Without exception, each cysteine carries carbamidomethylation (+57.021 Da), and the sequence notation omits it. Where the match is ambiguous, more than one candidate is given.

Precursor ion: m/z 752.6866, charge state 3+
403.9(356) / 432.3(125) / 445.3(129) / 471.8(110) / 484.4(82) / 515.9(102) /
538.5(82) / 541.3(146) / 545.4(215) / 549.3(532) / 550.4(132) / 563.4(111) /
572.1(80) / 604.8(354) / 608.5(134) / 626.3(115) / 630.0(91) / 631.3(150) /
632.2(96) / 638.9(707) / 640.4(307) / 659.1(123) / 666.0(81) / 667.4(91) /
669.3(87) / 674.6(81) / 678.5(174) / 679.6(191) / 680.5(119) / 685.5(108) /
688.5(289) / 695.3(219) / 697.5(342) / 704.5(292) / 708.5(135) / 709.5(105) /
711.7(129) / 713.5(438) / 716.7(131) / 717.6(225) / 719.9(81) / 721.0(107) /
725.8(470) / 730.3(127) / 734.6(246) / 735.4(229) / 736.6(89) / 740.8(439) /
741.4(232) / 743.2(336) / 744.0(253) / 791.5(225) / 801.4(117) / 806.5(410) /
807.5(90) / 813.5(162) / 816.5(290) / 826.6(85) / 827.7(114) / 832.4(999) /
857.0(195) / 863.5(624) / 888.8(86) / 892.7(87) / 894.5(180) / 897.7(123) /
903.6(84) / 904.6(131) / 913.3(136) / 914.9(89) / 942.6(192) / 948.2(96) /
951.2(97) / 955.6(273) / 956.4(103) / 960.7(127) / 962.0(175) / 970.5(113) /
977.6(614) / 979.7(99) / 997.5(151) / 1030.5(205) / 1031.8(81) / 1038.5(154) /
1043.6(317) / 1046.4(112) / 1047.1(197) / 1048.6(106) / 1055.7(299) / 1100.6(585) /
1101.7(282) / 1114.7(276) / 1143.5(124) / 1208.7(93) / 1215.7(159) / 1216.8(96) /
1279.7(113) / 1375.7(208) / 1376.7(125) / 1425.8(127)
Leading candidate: VTHISM(+15.99)MYNDANGPTYQAVK 0.65; alternatively VTHISMM(+15.99)YNDANGPTYQAVK 0.35
Source protein: Uncharacterized protein (NWMN_0585, A0A0H3KET4); Residues: 100-119; Species: Staphylococcus aureus
Interpreted peaks for the first candidate:
y8	863.5
y9	977.6
b13++	725.8
y7	806.5
y7++	403.9
b10++	604.8
b12++	697.5
b11++	640.4
b19++	1055.7
b7	816.5
y5	608.5
y4	445.3
b17++	970.5
b11	1279.7
b6	685.5
y13++	721.0
y10	1048.6
b10	1208.7
b6-H2O	667.4
y7 13C	807.5
y16++	903.6

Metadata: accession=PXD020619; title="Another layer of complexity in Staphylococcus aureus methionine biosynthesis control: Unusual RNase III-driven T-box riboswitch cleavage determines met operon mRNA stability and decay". The sample was obtained from Staphylococcus aureus subsp. aureus str. Newman. Experimental condition: strain: Newman; material: cells; medium: chemically defined medium without methionine; treatment: methionine addition after methionine deprivation; dose: 10 mM methionine; time: 60 min after methionine addition; method: Orbitrap Elite, label-free. Protease: trypsin. For these spectra the fragmentation method was CID. The fragment scans are low resolution (about ±0.5 m/z).